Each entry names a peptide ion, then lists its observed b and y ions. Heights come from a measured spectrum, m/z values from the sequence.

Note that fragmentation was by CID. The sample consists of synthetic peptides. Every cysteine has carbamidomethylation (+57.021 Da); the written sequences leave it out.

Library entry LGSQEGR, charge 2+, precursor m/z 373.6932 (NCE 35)
171.113 438 b2
175.119 130 y1
232.140 312 y2
245.124 59 y4(2+)
258.145 193 b3
288.640 664 y5(2+)
317.151 62 y6(2+)
361.183 448 y3
386.203 70 b4
489.242 308 y4
515.246 126 b5
572.267 27 b6
576.274 999 y5
633.295 822 y6

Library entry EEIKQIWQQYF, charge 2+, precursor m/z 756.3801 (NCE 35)
259.092 28 b2
329.150 236 y2
371.211 8 b6(2+)
372.177 43 b3
457.208 193 y3
464.250 3 b7(2+)
500.271 32 b4
528.280 17 b8(2+)
570.795 24 y8(2+)
585.267 281 y4
592.309 269 b9(2+)
627.338 49 y9(2+)
628.330 65 b5
673.841 999 b10(2+)
741.414 507 b6
771.346 353 y5
884.430 53 y6
927.493 389 b7
1012.489 125 y7
1055.552 315 b8
1140.584 89 y8
1183.611 279 b9
1253.668 34 y9
1346.674 12 b10
1382.710 1 y10

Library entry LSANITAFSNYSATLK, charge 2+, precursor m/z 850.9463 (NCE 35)
260.197 20 y2
272.160 10 b3
361.245 53 y3
386.203 93 b4
432.282 52 y4
442.230 13 y8(2+)
499.287 146 b5
519.314 107 y5
551.282 9 y10(2+)
600.335 80 b6
658.348 7 y12(2+)
671.372 157 b7
682.377 105 y6
715.370 66 y13(2+)
750.888 99 y14(2+)
794.404 72 y15(2+)
796.420 227 y7
818.441 376 b8
883.452 485 y8
905.473 51 b9
1019.516 31 b10
1030.520 646 y9
1101.557 402 y10
1182.579 72 b11
1202.605 999 y11
1269.611 44 b12
1315.689 111 y12
1340.648 41 b13
1429.732 29 y13
1441.696 32 b14
1500.769 5 y14
1554.780 48 b15

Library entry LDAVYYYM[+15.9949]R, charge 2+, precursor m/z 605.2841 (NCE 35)
175.119 13 y1
229.118 99 b2
300.155 191 b3
322.154 44 y2
399.224 217 b4
406.176 18 y5(2+)
455.710 5 y6(2+)
485.218 155 y3
491.229 66 y7(2+)
548.742 20 y8(2+)
562.287 187 b5
648.281 335 y4
725.350 94 b6
811.344 999 y5
888.414 38 b7
910.413 108 y6
981.450 88 y7
1035.449 32 b8
1096.477 8 y8

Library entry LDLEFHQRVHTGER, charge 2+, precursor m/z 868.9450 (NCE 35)
304.162 1 y2
342.202 2 b3
361.183 5 y3
442.219 1 b7(2+)
462.231 14 y4
471.245 3 b4
491.762 3 y8(2+)
520.270 2 b8(2+)
560.292 15 y9(2+)
599.290 24 y5
618.313 2 b5
633.826 156 y10(2+)
638.333 8 b10(2+)
688.857 7 b11(2+)
698.347 38 y11(2+)
698.358 38 y6
717.368 4 b12(2+)
754.889 999 y12(2+)
755.372 999 b6
781.889 16 b13(2+)
812.403 19 y13(2+)
854.459 5 y7
883.431 9 b7
982.518 5 y8
1039.532 18 b8
1119.577 1 y9
1138.600 14 b9
1266.645 1 y10
1275.659 15 b10
1376.707 1 b11
1433.728 3 b12
1562.771 39 b13

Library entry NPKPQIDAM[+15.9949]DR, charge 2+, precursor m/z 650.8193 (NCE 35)
212.103 7 b2
283.158 1 b5(2+)
290.146 3 y2
312.126 1 y5(2+)
340.198 39 b3
397.214 2 b7(2+)
437.181 6 y3
437.251 6 b4
481.224 36 y8(2+)
506.250 1 b9(2+)
508.218 85 y4
545.271 999 y9(2+)
563.763 7 b10(2+)
565.309 10 b5
593.798 93 y10(2+)
623.245 28 y5
678.393 8 b6
736.329 11 y6
793.420 59 b7
864.388 15 y7
864.457 15 b8
961.441 487 y8
1011.493 3 b9
1089.536 16 y9
1126.520 41 b10
1186.589 1 y10

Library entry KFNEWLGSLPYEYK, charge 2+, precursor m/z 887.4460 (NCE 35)
276.171 18 b2
310.176 159 y2
390.214 96 b3
438.224 20 b7(2+)
439.219 78 y3
481.740 9 b8(2+)
519.256 74 b4
535.282 11 y9(2+)
538.282 17 b9(2+)
602.282 43 y4
628.322 42 y10(2+)
668.340 38 b11(2+)
699.335 999 y5
705.336 126 b5
812.419 223 y6
814.393 78 b13(2+)
818.420 361 b6
823.398 122 y13(2+)
875.441 52 b7
899.451 111 y7
956.472 737 y8
962.473 108 b8
1069.556 404 y9
1075.557 576 b9
1172.610 16 b10
1255.636 271 y10
1335.673 72 b11
1384.678 68 y11
1464.716 298 b12
1498.721 174 y12
1627.779 84 b13
1645.790 116 y13

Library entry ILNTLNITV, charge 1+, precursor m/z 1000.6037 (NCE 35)
332.218 1 y3
341.218 13 b3
442.266 67 b4
446.261 16 y4
555.350 163 b5
559.345 9 y5
660.393 30 y6
669.393 203 b6
774.436 42 y7
782.477 999 b7
883.525 557 b8
887.520 5 y8

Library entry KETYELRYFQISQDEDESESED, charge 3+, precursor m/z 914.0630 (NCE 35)
258.145 12 b2
263.087 5 y2
326.153 13 b5(2+)
350.119 52 y3
359.193 27 b3
460.745 37 b7(2+)
479.162 35 y4
522.256 35 b4
542.277 31 b8(2+)
566.194 70 y5
615.811 163 b9(2+)
651.298 53 b5
679.841 216 b10(2+)
695.237 49 y6
736.383 999 b11(2+)
764.383 72 b6
779.899 169 b12(2+)
810.264 66 y7
843.928 194 b13(2+)
901.441 66 b14(2+)
920.484 35 b7
939.306 49 y8
965.963 217 b15(2+)
1023.476 147 b16(2+)
1045.445 32 y17(2+)
1054.333 68 y9
1083.547 24 b8
1087.997 422 b17(2+)
1109.967 18 y18(2+)
1131.513 184 b18(2+)
1182.392 54 y10
1191.498 35 y19(2+)
1196.035 770 b19(2+)
1230.615 166 b9
1239.551 318 b20(2+)
1242.022 33 y20(2+)
1269.424 327 y11
1304.072 19 b21(2+)
1306.543 15 y21(2+)
1358.674 10 b10
1382.508 92 y12
1471.758 14 b11
1510.566 31 y13
1558.790 9 b12

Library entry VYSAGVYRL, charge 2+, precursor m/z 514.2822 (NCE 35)
263.139 317 b2
275.671 1 y4(2+)
288.203 28 y2
304.182 9 y5(2+)
350.171 105 b3
383.216 94 y7(2+)
421.208 53 b4
448.735 242 b8(2+)
451.266 246 y3
464.748 37 y8(2+)
478.230 35 b5
550.335 80 y4
577.298 99 b6
607.356 382 y5
678.393 153 y6
740.361 13 b7
765.425 999 y7
896.462 22 b8
928.489 32 y8

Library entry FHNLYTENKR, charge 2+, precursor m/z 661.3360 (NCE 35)
285.135 557 b2
303.214 27 y2
324.177 1 y5(2+)
338.166 4 b5(2+)
399.178 226 b3
405.709 9 y6(2+)
417.257 95 y3
462.251 5 y7(2+)
512.262 142 b4
519.272 138 y8(2+)
546.299 82 y4
574.280 4 b9(2+)
587.802 397 y9(2+)
647.347 300 y5
675.325 93 b5
776.373 38 b6
810.410 484 y6
905.415 70 b7
923.495 352 y7
1019.458 73 b8
1037.537 999 y8
1147.553 293 b9
1174.596 1 y9